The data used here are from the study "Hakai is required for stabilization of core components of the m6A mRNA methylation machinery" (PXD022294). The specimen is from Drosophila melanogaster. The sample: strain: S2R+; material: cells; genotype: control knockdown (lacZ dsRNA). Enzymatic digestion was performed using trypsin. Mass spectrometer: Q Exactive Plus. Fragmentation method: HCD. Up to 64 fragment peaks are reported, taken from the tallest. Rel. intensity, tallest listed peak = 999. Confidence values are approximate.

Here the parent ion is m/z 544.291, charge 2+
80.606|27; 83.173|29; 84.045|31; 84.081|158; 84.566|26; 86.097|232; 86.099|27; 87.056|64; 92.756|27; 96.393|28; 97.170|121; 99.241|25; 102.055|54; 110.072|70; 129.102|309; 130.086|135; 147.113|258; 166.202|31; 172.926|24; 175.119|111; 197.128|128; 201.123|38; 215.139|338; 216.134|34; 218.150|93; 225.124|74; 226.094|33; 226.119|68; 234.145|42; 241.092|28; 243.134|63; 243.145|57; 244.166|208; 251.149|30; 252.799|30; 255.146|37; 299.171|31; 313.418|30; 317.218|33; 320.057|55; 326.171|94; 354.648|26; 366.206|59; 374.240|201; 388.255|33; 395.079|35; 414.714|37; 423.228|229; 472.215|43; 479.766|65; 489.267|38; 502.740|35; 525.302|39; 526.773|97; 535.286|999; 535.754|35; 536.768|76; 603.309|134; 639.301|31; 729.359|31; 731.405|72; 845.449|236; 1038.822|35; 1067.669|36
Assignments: 84.045: immonium E-H2O, 84.081: immonium K-NH3, 86.097: immonium L/I, 87.056: immonium N, 102.055: a1, 129.102: y1-H2O, 130.086: y1-NH3, 147.113: y1, 215.139: a2, 225.124: b2-H2O, 243.134: b2, 243.145: int(NK), 317.218: y3, 366.206: y7^2, 374.240: y4, 414.714: y8-NH3^2, 423.228: y8^2, 472.215: int(NKND), 479.766: y9^2, 489.267: y5, 535.286: prec-H2O^2, 603.309: y6, 731.405: y7, 845.449: y8
Interpretation: EINKNDGGIK, confident, 99%
Modified residues: none
Elemental formula: C45H78N14O17
Matched intensity: 66%
Backbone bonds with an ion: 8 of 9
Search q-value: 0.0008
Protein: LD14115p (tacc, Q9VN51)
Location: 22-31
Taxon: Drosophila melanogaster
Residues whose order the peaks leave open: G8-I9